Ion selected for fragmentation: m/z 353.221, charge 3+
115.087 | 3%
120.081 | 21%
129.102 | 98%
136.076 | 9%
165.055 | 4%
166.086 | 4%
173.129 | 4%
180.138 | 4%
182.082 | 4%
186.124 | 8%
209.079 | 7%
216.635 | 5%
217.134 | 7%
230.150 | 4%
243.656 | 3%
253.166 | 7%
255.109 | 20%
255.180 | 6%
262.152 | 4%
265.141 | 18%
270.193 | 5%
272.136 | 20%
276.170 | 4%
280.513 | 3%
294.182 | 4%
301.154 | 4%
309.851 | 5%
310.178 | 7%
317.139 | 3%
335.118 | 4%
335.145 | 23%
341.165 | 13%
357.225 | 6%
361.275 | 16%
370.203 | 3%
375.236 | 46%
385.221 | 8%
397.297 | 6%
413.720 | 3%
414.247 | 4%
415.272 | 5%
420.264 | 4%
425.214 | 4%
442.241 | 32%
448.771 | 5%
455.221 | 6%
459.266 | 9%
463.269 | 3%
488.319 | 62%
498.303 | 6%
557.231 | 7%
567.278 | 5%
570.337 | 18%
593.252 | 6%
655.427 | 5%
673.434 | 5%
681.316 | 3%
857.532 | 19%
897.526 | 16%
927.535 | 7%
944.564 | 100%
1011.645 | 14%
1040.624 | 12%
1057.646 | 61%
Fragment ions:
- y3, 375.236
- y4, 488.319
- y6, 673.434
- b2, 272.136
- b3, 385.221
- b4, 442.241
- b5, 570.337
- b7 2+, 420.264
- y6-H2O, 655.427
- b2-NH3, 255.109
- b4-NH3, 425.214
- a3, 357.225
- a4, 414.247
- precursor, 1057.646
Suggested sequence: DRLGKIRSL (confidence 0.99)
Modified residues: none | Elemental formula: C45H84N16O13 | Theoretical neutral mass: 1056.6404 Da | Backbone bonds with an ion: 6 of 8 | Source protein: Leucine-rich repeat and WD repeat-containing protein 1 (LRWD1, Q9UFC0) | Location: 18-26 | Measured neutral mass: 1056.641 Da | Stretches of unproven order: D1-R2, S8-L9

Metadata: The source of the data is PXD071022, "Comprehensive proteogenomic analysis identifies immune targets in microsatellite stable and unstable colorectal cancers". This sample is of Homo sapiens origin. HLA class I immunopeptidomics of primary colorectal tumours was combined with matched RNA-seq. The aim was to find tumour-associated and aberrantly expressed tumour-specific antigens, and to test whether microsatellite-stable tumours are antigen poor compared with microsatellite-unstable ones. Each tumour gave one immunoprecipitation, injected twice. Note that the peptides were measured with no protease digestion. Data were collected on Orbitrap Ascend.